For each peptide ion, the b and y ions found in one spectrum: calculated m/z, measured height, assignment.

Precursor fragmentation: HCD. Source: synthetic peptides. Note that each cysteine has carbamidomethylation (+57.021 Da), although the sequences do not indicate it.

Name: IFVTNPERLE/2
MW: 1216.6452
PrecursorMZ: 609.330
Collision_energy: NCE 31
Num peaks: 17
148.060 30 y1
261.160 999 b2
322.174 40 y5(2+)
360.228 140 b3
379.196 30 y6(2+)
417.246 60 y3
429.719 20 y7(2+)
461.276 50 b4
479.261 40 b8(2+)
546.288 30 y4
552.788 20 y9(2+)
575.319 30 b5
643.341 809 y5
757.384 330 y6
858.432 719 y7
957.500 569 y8
1104.568 110 y9

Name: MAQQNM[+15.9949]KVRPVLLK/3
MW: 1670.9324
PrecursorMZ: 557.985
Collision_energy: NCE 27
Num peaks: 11
147.113 599 y1
203.085 400 b2
260.197 100 y2
331.143 100 b3
607.376 200 y10(2+)
650.337 100 b11(2+)
671.405 699 y11(2+)
706.879 699 b12(2+)
735.435 999 y12(2+)
763.421 799 b13(2+)
770.953 899 y13(2+)

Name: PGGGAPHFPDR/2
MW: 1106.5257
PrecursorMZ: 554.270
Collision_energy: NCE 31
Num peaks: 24
155.081 120 b2
175.119 310 y1
212.103 100 b3
269.124 170 b4
290.146 20 y2
336.167 70 y5(2+)
340.162 470 b5
384.693 280 y6(2+)
387.199 440 y3
420.212 20 y7(2+)
437.214 40 b6
448.722 40 y8(2+)
477.233 200 y9(2+)
505.744 310 y10(2+)
534.267 290 y4
574.273 130 b7
671.326 120 y5
721.342 160 b8
768.379 999 y6
839.416 70 y7
896.437 50 y8
933.421 90 b10
953.459 140 y9
1010.480 380 y10

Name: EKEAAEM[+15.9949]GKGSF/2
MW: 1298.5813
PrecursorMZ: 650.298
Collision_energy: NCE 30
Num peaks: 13
166.086 358 y1
253.118 283 y2
258.145 339 b2
387.187 735 b3
458.225 207 b4
495.256 547 y5
567.758 377 b11(2+)
585.777 434 y11(2+)
642.292 679 y6
771.334 377 y7
842.371 584 y8
913.408 792 y9
1042.451 999 y10

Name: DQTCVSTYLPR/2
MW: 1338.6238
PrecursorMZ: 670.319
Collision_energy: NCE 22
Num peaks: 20
175.119 20 y1
244.093 509 b2
272.172 589 y2
345.140 200 b3
385.256 260 y3
498.253 30 y8(2+)
505.171 100 b4
548.319 140 y4
548.776 280 y9(2+)
604.240 160 b5
612.806 30 y10(2+)
649.367 190 y5
691.272 40 b6
736.399 999 y6
792.319 20 b7
835.467 420 y7
955.383 70 b8
995.498 509 y8
1068.467 120 b9
1096.546 709 y9